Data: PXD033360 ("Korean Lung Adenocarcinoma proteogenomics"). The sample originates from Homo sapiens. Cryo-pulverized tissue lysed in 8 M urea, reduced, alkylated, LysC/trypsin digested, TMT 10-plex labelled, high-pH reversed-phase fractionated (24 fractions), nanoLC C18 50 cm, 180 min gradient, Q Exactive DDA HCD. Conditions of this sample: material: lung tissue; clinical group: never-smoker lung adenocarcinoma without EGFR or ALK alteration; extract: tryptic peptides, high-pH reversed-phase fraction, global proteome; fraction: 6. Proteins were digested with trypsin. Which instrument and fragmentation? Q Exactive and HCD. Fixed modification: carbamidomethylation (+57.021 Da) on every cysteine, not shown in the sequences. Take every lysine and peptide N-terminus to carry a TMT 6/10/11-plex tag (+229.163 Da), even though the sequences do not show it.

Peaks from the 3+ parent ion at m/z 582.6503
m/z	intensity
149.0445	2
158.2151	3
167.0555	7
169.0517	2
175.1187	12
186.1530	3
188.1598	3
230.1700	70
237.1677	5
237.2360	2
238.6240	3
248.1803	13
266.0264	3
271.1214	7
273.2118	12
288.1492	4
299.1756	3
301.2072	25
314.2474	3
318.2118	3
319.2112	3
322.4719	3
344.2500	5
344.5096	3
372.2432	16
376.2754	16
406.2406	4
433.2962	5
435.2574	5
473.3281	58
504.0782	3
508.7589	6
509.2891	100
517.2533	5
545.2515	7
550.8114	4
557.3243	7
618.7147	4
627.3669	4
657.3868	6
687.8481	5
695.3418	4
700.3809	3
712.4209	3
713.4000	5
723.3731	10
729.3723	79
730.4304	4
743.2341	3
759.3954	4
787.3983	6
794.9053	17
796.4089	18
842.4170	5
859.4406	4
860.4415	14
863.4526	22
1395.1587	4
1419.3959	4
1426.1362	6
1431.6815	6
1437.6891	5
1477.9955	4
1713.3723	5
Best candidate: AAGQGDMRQEPK (confidence 0.99)
Mods: only the fixed ones; Chemical formula: C67[13C]8H126N20[15N]2O23S; Precursor error: -0.3 ppm; Explained intensity: 64%; Bond coverage: 7 of 11; Organism: Homo sapiens; Precursor neutral mass: 1744.929 Da
Fragment annotation:
230.1700,cleaved tag
237.1677,y2(2+)
273.2118,a1
288.1492,MR internal
301.2072,b1
344.2500,a2
372.2432,b2
376.2754,y1
435.2574,y5-NH3(2+)
473.3281,y2
508.7589,b8(2+)
509.2891,y6(2+)
545.2515,MRQE internal
557.3243,b4
687.8481,y10(2+)
712.4209,y4-H2O
713.4000,y4-NH3
723.3731,y11(2+)
729.3723,b6
730.4304,y4